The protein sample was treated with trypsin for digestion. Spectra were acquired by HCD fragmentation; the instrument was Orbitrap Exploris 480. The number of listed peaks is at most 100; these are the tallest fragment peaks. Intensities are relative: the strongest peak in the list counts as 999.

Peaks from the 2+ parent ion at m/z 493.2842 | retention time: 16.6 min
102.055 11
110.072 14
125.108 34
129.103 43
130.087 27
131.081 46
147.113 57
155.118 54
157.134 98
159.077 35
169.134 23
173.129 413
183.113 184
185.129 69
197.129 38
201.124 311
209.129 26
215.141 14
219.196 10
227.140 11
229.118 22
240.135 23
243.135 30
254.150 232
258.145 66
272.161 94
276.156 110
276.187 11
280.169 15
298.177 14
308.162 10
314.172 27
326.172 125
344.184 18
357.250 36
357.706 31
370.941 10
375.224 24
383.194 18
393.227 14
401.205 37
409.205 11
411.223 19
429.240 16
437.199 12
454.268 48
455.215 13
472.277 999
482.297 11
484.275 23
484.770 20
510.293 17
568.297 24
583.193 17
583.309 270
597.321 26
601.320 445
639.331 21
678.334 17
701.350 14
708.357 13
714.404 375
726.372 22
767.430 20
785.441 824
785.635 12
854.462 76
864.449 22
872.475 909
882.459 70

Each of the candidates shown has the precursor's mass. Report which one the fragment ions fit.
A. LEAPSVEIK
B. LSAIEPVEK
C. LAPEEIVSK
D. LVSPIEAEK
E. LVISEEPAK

Choose B, LSAIEPVEK. b and y ions matched: 7 for A, 12 for B, 4 for C, 3 for D and 2 for E.

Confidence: very high, 99%
Identified fragments: 102.055 (imm. E), 129.103 (y1-H2O), 130.087 (y1-NH3), 131.081 (internal-SA-CO), 147.113 (y1), 157.134 (internal-AI-CO), 159.077 (internal-SA), 169.134 (internal-PV-CO), 173.129 (a2), 183.113 (b2-H2O), 185.129 (internal-AI), 197.129 (internal-PV), 201.124 (b2), 215.141 (internal-IE-CO), 229.118 (internal-VE), 243.135 (internal-IE), 254.150 (b3-H2O), 258.145 (y2-H2O), 272.161 (b3), 276.156 (y2), 308.162 (internal-EPV-H2O), 314.172 (internal-AIE), 326.172 (internal-EPV), 357.706 (y6++), 375.224 (y3), 393.227 (y7++), 401.205 (internal-SAIE), 411.223 (internal-AIEP), 454.268 (y4-H2O), 455.215 (internal-EPVE), 472.277 (y4), 484.275 (p-H2O++), 484.770 (p-NH3++), 583.309 (y5-H2O), 601.320 (y5), 714.404 (y6), 767.430 (y7-H2O), 785.441 (y7), 854.462 (y8-H2O), 872.475 (y8)